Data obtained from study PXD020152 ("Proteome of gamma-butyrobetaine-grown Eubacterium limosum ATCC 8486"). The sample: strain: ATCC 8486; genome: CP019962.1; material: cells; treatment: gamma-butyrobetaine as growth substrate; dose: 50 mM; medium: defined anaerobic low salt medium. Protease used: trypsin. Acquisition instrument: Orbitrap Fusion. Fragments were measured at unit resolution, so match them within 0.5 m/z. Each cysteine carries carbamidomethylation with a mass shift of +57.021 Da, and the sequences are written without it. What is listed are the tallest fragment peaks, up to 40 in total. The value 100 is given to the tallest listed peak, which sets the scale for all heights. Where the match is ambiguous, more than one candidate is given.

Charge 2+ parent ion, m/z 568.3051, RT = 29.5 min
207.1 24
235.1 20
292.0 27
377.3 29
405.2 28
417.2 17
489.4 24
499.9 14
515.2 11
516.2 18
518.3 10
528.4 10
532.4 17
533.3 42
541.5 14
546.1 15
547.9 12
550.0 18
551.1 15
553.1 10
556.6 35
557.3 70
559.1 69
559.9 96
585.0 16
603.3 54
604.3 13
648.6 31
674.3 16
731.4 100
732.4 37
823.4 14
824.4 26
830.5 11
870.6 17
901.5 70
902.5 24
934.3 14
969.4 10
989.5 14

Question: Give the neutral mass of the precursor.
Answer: M = (m/z − 1.00728) × 2 = 1134.596 Da.

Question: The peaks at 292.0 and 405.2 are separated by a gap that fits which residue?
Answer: Delta = 113.2; match: leucine or isoleucine (L/I) (residue mass 113.1).

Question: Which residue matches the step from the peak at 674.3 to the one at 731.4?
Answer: The residue matching the gap of 57.1 is glycine (G), residue mass 57.0.

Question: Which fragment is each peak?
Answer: {"603.3": "y5", "674.3": "y6", "731.4": "y7", "901.5": "y9", "235.1": "b2", "292.0": "b3", "405.2": "b4", "533.3": "b6", "989.5": "b10", "515.2": "b6-H2O", "207.1": "a2", "377.3": "a4", "559.1": "p-H2O++", "604.3": "y5 iso1", "732.4": "y7 iso1", "902.5": "y9 iso1"}

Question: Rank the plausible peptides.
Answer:
1. SFGLGADEVIK	0.99

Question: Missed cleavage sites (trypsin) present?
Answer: It has none.

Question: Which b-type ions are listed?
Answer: b2, b3, b4, b6 and b10.